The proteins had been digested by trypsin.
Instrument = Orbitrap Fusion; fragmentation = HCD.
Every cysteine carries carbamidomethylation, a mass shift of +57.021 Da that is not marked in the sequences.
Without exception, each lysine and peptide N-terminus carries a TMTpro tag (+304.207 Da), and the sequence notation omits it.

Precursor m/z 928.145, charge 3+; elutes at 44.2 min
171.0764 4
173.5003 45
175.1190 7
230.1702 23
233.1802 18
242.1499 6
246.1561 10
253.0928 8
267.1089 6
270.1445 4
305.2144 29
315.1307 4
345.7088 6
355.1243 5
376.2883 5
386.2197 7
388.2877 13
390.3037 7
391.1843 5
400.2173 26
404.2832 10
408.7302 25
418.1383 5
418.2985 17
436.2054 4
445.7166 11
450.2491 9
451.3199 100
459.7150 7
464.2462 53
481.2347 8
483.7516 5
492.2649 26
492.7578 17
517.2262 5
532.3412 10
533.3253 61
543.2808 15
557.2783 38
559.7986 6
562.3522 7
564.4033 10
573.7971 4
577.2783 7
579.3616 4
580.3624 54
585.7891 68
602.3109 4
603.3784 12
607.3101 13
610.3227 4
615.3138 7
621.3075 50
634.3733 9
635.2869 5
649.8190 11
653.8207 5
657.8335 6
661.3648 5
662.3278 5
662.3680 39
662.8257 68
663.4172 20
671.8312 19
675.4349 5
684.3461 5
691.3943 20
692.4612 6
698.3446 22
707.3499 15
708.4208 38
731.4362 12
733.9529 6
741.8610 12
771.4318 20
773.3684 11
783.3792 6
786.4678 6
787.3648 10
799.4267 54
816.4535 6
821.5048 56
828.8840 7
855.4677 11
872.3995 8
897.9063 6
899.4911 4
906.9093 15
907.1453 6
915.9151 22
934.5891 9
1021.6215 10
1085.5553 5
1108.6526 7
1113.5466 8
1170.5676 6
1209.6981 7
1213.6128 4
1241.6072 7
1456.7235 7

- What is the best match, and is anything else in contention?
  LDEHQGEGATACTSSILQEK (0.99)

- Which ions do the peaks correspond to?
  451.3199 y(1) | 580.3624 y(2) | 708.4208 y(3) | 821.5048 y(4) | 934.5891 y(5) | 1021.6215 y(6) | 1108.6526 y(7) | 1209.6981 y(8) | 418.2985 b(1) | 533.3253 b(2) | 662.3680 b(3) | 799.4267 b(4) | 400.2173 b(4)++ | 464.2462 b(5)++ | 492.7578 b(6)++ | 1113.5466 b(7) | 557.2783 b(7)++ | 1170.5676 b(8) | 585.7891 b(8)++ | 1241.6072 b(9) | 621.3075 b(9)++ | 671.8312 b(10)++ | 707.3499 b(11)++ | 787.3648 b(12)++ | 562.3522 y(2)-H2O | 691.3943 y(3)-NH3 | 345.7088 y(3)-H2O++ | 483.7516 b(6)-H2O++ | 577.2783 b(8)-NH3++ | 662.8257 b(10)-H2O++ | 698.3446 b(11)-H2O++ | 828.8840 b(13)-H2O++ | 872.3995 b(14)-H2O++ | 915.9151 b(15)-H2O++ | 390.3037 a(1) | 634.3733 a(3) | 771.4318 a(4) | 1085.5553 a(7) | 1213.6128 a(9) | 242.1499 LQ internal | 267.1089 EH internal | 315.1307 QGE internal | 305.2144 cleaved tag

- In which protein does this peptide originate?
  Membrane-associated phosphatidylinositol transfer protein 3 (Pitpnm3, M0RDK4), residues 71 to 90.

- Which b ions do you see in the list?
  b1, b2, b3, b4, b5, b6, b7, b8, b9, b10, b11 and b12.

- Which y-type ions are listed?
  y1, y2, y3, y4, y5, y6, y7 and y8.